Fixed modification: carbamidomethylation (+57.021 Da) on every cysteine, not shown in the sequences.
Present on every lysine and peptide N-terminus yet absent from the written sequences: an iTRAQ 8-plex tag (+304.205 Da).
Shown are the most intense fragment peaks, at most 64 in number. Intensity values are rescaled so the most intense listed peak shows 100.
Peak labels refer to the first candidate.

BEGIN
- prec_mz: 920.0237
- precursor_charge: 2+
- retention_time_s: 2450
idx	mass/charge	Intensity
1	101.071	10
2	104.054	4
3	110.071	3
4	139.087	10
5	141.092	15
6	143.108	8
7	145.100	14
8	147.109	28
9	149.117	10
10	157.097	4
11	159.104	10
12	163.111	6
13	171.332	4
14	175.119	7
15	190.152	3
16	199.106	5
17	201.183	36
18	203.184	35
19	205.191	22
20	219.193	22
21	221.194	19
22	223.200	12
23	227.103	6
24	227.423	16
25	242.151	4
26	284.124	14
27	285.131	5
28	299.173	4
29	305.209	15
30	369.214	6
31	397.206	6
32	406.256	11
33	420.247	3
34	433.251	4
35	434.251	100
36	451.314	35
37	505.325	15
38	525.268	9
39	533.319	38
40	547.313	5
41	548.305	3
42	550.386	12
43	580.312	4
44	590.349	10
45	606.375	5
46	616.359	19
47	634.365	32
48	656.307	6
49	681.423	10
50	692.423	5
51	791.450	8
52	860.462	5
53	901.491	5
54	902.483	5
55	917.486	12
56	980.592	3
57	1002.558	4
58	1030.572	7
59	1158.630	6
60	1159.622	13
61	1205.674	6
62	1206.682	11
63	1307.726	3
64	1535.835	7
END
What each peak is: 451.31 [y1 +K], 550.39 [y2 +V], 681.42 [y3 +M], 1205.67 [y8], 434.25 [b1 +E], 533.32 [b2 +V], 634.37 [b3 +T], 860.46 [b5 +PE], 917.49 [b6 +G], 1030.57 [b7 +L], 1158.63 [b8 +Q], 616.36 [b3-H2O], 406.26 [a1], 505.33 [a2], 606.38 [a3], 199.11 [internal-TP], 227.10 [internal-PE], 242.15 [internal-LQ], 284.12 [internal-PEG], 397.21 [internal-PEGL], 656.31 [internal-PEGLQM], 101.07 [Q immonium], 104.05 [M immonium], 305.21 [intact tag]
Likeliest peptide: EVTPEGLQMVK
Confidence in the match: 99%
Mods: only the fixed ones | Error: -5.7 ppm | Matched intensity: 49% | Cleavages seen: 9 of 10 | Neutral mass: 1838.033 Da

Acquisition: Derived from Capra hircus. Conditions of this sample: strain: Anhui white goat; material: ovary; itraq mix: prepubertal and pubertal ovaries. Cleavage enzyme: trypsin. Instrument used: Q Exactive HF.